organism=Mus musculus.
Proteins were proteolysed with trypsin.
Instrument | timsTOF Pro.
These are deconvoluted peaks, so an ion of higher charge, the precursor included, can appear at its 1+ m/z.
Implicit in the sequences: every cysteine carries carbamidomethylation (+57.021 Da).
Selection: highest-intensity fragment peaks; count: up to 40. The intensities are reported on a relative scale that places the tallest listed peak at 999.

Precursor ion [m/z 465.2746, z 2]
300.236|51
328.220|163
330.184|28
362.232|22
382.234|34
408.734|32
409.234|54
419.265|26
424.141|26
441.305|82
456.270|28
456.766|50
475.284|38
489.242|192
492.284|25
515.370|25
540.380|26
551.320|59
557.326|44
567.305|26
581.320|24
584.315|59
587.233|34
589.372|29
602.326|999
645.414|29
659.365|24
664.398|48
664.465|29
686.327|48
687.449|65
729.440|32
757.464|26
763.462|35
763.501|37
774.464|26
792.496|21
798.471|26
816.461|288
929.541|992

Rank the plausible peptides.
LK(hib)LFVSH [good]

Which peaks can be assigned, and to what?
489.24 y4
602.33 y5
816.46 y6
408.73 y6 2+
328.22 b2
441.31 b3
687.45 b5
774.46 b6
584.32 y5-H2O
757.46 b6-NH3
456.27 parent-H2O 2+
456.77 parent-NH3 2+
929.54 parent

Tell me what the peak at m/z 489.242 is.
The peak at m/z 489.242 is y4: the last 4 residues (FVSH), charge 1+.

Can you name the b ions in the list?
b2, b3, b5 and b6.

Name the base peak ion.
Peak at m/z 602.326, assigned y5: the last 5 residues (LFVSH), charge 1+.